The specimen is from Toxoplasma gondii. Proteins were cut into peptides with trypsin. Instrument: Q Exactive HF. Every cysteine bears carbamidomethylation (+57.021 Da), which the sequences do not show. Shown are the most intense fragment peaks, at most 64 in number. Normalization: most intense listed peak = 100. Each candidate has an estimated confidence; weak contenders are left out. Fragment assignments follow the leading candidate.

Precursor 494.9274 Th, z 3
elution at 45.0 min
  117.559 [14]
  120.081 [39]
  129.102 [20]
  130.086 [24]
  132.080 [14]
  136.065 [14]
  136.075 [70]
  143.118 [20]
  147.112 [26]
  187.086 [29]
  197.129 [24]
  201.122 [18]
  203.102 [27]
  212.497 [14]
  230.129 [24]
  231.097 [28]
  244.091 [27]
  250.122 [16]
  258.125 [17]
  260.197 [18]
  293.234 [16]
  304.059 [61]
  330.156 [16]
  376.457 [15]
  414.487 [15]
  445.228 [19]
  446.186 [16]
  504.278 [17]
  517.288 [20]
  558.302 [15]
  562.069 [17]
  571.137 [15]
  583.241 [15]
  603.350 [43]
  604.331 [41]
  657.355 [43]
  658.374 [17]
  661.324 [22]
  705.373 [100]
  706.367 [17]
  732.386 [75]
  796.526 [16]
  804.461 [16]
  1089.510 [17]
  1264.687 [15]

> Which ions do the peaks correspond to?
y1 (147.112) | y2 (260.197) | y5 (604.331) | y6 (705.373) | b2 (231.097) | b4 (445.228) | y1-H2O (129.102) | y1-NH3 (130.086) | b6-H2O (661.324) | a2 (203.102) | int(TSEQ) (446.186) | immonium Y (136.075)

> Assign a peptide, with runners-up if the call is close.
{"TELTYAVTSEQIK": 0.99}

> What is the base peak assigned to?
The peak at m/z 705.373 belongs to y6, i.e. the last 6 residues (TSEQIK), charge 1+.